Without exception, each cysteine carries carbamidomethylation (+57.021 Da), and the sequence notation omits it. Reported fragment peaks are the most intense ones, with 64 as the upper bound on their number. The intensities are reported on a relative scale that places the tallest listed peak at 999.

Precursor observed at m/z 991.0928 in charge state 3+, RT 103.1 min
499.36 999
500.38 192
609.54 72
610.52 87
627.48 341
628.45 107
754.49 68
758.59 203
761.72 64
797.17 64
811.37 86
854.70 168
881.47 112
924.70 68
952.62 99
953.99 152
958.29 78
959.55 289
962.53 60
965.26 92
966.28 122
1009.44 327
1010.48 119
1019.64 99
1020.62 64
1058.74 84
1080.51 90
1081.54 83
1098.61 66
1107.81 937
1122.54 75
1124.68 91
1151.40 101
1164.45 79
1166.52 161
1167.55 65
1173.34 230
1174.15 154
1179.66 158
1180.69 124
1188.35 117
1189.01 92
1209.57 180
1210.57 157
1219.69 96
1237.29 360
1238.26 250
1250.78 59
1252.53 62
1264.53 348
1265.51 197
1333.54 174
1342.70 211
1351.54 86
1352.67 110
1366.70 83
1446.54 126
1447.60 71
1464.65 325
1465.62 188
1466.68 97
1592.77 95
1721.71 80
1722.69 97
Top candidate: AGGAES[Phospho]GPEEDALSLGAEACNFMQPLGGR - 0.99
Mods: phosphorylation on S6
Molecular formula: C119H188N35O48PS2
Theoretical neutral mass: 2970.2525 Da
Mass error: +1.4 ppm
Backbone bonds with an ion: 14 of 28
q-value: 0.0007
Fragment matches: y(5) 499.36, b(22)(2+) 1107.81, b(24)(2+) 1237.29, b(13) 1264.53, y(6) 627.48, b(15) 1464.65, b(23)(2+) or y(22)-NH3(2+) 1173.34, y(7) 758.59, b(13) 13C 1265.51, y(5) 13C 500.38, b(15) 13C 1465.62, y(16)(2+) 854.70, b(13)-H3PO4 1166.52, y(10) 1179.66, y(10) 13C 1180.69, b(24)-H3PO4(2+) 1188.35, y(6) 13C 628.45, b(12) 1151.40, y(9) 1019.64, b(18) 13C 1722.69, b(17) 1592.77, b(10) 965.26, b(11) 1080.51, b(14) 1351.54, y(15)(2+) 811.37, b(22)-H3PO4(2+) 1058.74, b(15)-H3PO4 1366.70, b(18) 1721.71, y(14)(2+) 754.49, b(22)-H2O(2+) 1098.61, b(13)-H3PO4 13C 1167.55, y(9) 13C 1020.62, b(16)(2+) 761.72, b(17)(2+) 797.17, y(11) 1250.78

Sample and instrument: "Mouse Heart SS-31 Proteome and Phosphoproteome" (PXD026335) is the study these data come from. The sample was obtained from Mus musculus. The sample: material: heart; extract: phosphopeptide enrichment (Fe-IMAC); method: LTQ Orbitrap Velos, CID ion trap MS/MS. Proteolysis: trypsin. Fragmentation type: CID. Fragments were measured at unit resolution, so match them within 0.5 m/z.